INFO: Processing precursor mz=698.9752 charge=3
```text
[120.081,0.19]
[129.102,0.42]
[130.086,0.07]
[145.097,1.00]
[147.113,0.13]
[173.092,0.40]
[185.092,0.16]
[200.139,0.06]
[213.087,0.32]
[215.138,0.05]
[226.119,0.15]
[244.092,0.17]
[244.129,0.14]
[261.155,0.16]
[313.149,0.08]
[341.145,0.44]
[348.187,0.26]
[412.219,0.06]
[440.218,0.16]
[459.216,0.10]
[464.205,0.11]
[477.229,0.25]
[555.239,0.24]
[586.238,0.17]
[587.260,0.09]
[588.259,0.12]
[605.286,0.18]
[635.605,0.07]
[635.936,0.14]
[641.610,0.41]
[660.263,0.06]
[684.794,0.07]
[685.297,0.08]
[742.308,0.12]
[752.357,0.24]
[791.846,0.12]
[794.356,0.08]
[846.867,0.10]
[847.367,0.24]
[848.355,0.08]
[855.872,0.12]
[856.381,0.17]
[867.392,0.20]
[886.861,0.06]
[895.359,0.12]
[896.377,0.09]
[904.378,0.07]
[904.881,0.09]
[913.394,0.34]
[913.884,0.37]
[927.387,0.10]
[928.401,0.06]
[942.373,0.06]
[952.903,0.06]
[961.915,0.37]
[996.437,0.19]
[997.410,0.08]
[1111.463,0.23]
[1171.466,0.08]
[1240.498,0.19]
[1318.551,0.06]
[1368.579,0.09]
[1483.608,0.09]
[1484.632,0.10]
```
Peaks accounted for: 120.081 = imm(F); 129.102 = y1-H2O; 130.086 = y1-NH3; 145.097 = a2; 147.113 = y1; 173.092 = b2; 185.092 = int. PD-CO; 213.087 = int. PD; 244.092 = int. DQ; 244.129 = y2-NH3; 261.155 = y2; 341.145 = int. PDQ; 348.187 = y3; 459.216 = y4-H2O; 477.229 = y4; 555.239 = int. PDQVD; 588.259 = y5-NH3; 605.286 = y5; 641.610 = y16 3+; 684.794 = y11 2+; 685.297 = y11 2+ M+1; 742.308 = y12 2+; 752.357 = y6; 791.846 = y13 2+; 846.867 = y14-H2O 2+; 847.367 = y14-NH3 2+; 855.872 = y14 2+; 867.392 = y7; 904.378 = y15-H2O 2+; 904.881 = y15-NH3 2+; 913.394 = y15 2+; 952.903 = y16-H2O 2+; 961.915 = y16 2+; 996.437 = y8; 1111.463 = y9; 1240.498 = y10; 1368.579 = y11; 1483.608 = y12
Likeliest peptide: TAPDQVDKEDEDFQESNK, 99%
Mods: none | Elemental formula: C86H131N23O38 | Monoisotopic mass: 2093.9025 Da | Explained intensity: 75% | Bonds covered: 16 of 17 | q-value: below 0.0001 | Source protein: Ceruloplasmin (CP, P00450) | Protein's organism: Homo sapiens

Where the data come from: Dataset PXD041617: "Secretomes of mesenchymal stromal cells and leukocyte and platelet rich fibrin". The biological source of the sample is Homo sapiens. The digestion used trypsin. Fragmentation by HCD; spectra measured on LTQ Orbitrap Elite.